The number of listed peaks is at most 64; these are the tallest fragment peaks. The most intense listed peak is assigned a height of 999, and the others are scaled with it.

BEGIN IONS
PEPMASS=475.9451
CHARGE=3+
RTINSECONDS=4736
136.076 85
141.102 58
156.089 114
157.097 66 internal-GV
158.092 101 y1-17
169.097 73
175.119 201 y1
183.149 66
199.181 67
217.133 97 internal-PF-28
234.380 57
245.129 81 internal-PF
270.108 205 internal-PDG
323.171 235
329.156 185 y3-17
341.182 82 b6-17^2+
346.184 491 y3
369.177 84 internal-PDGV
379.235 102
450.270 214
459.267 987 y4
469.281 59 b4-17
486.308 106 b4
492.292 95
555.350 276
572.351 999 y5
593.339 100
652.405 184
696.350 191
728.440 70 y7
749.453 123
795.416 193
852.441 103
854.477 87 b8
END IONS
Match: KLPFPDGVLINGR (secure, 99%)
Molecular formula: C66H108N18O17 | Precursor error: -0.4 ppm | Backbone bonds with an ion: 6 of 12 | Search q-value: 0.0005 | From protein: L-ascorbate oxidase isogeny (KK1_019410, A0A151TCM2) | Residues: 190-202

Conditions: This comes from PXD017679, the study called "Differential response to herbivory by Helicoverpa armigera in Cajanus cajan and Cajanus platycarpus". Derived from Cajanus cajan. Enzyme: trypsin. The mass spectrometer was Q Exactive HF.